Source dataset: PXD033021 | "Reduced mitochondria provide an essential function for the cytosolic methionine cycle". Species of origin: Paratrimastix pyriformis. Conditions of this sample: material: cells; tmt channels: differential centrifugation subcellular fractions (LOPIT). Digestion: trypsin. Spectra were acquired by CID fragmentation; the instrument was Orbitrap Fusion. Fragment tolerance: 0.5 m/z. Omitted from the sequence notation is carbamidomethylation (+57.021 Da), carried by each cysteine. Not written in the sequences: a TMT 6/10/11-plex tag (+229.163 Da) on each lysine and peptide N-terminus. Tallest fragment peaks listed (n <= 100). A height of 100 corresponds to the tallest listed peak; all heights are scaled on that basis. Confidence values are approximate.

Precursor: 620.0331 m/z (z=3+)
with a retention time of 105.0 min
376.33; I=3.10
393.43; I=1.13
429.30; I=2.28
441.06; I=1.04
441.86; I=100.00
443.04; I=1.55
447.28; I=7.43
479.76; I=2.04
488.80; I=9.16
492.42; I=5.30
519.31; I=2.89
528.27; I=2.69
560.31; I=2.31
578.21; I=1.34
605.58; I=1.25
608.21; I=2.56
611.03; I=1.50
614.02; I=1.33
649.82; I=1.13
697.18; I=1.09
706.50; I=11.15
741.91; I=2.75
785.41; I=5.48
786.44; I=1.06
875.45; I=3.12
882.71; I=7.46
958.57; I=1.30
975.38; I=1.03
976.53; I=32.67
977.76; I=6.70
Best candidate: ANYPSLTPPQIAK [confident]
Modified residues: only the fixed ones; Molecular formula: C80[13C]8H142N18[15N]2O23; Error: +0.5 ppm; Share of listed intensity explained: 86%; Backbone bonds with an ion: 5 of 12; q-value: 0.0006; Residues the ladder does not order: A1-L6, P9-I11
Annotated peaks:
376.33	y1
441.86	y6(2+)
447.28	y2
479.76	b7-H2O(2+)
488.80	b7(2+)
492.42	y7(2+)
528.27	b8-H2O(2+)
706.50	b11(2+)
741.91	b12(2+)
785.41	y5
786.44	y5 isotope
875.45	b6
882.71	y6
976.53	b7